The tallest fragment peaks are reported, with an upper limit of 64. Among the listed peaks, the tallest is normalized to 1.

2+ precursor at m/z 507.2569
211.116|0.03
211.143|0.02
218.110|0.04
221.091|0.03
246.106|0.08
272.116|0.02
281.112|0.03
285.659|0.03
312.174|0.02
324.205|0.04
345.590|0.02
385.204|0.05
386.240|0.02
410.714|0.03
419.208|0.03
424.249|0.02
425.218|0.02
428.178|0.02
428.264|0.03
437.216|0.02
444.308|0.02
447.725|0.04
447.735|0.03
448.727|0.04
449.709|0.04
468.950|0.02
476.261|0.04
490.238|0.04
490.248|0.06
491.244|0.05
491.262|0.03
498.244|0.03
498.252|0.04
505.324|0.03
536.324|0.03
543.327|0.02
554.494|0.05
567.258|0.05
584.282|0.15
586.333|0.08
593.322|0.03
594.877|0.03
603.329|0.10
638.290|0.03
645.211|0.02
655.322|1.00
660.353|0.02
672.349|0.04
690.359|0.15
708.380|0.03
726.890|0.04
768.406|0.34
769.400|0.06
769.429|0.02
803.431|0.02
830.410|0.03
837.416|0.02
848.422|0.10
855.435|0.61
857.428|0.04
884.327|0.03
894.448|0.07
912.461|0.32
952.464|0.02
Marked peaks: 218.110 -> a3; 246.106 -> b3; 281.112 -> y2; 419.208 -> y7-H2O 2+; 428.178 -> y3; 428.264 -> int. SLAR; 447.725 -> y8-H2O 2+; 490.238 -> int. ARFD; 498.252 -> precursor-H2O 2+; 567.258 -> y4-NH3; 584.282 -> y4; 586.333 -> b6; 638.290 -> y5-NH3; 655.322 -> y5; 768.406 -> y6; 830.410 -> b8-H2O; 837.416 -> y7-H2O; 848.422 -> b8; 855.435 -> y7; 894.448 -> y8-H2O; 912.461 -> y8
Peptide: TGSLARFDF - almost certain, 99%
Mods: none; Theoretical neutral mass: 1012.4978 Da; Precursor mass error: +1.4 ppm; Cleavages seen: 8 of 8; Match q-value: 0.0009; Taxon: Mus musculus; Observed mass: 1012.499 Da

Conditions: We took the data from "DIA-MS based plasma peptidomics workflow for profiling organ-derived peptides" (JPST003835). The specimen is from Mus musculus. Conditions of this sample: material: plasma; extract: endogenous peptide extract. Measurement was carried out with no protease digestion. The peptides were measured on timsTOF HT.